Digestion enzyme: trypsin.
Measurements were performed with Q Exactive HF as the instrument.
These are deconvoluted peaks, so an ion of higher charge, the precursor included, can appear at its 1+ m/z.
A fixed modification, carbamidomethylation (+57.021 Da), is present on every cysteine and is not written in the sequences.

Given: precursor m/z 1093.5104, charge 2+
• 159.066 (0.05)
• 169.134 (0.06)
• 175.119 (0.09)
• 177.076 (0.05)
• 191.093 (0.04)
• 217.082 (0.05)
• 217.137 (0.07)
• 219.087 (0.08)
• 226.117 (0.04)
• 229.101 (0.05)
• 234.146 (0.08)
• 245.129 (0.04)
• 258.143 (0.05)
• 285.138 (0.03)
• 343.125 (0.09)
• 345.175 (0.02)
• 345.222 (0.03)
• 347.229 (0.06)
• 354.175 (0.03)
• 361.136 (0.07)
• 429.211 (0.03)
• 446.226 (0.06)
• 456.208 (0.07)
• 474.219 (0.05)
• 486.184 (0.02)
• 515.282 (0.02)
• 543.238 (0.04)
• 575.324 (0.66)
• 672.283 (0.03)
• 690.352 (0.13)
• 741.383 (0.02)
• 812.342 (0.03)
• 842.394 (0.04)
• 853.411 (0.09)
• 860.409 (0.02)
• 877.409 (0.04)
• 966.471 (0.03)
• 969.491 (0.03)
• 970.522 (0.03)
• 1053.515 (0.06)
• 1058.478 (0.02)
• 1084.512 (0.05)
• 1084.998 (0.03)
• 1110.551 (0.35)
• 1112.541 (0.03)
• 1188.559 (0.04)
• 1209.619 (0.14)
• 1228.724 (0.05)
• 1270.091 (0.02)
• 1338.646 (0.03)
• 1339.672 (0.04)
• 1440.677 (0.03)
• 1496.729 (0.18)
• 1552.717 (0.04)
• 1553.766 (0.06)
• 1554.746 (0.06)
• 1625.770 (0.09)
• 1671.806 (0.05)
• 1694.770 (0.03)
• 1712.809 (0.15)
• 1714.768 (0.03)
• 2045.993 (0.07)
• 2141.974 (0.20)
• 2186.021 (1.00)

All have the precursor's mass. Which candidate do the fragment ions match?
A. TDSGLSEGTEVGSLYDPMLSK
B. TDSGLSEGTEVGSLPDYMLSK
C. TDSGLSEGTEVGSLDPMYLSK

Candidate A. b and y ions matched: 15 for A, 13 for B and 13 for C.

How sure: confident
Marked peaks:
- 217.08: b2
- 229.10: PM internal
- 234.15: y2
- 258.14: SGL internal
- 343.13: b4-H2O
- 345.18: SGLS internal
- 347.23: y3
- 361.14: b4
- 446.23: a5
- 456.21: b5-H2O
- 474.22: b5
- 543.24: b6-H2O
- 575.32: y5
- 672.28: b7-H2O
- 690.35: y6
- 853.41: y7
- 1053.52: y9
- 1058.48: b11-H2O
- 1084.51: prec-H2O++
- 1085.00: prec-NH3++
- 1110.55: y10
- 1209.62: y11
- 1338.65: y12
- 1496.73: y14
- 1625.77: y15
- 1712.81: y16
- 2186.02: prec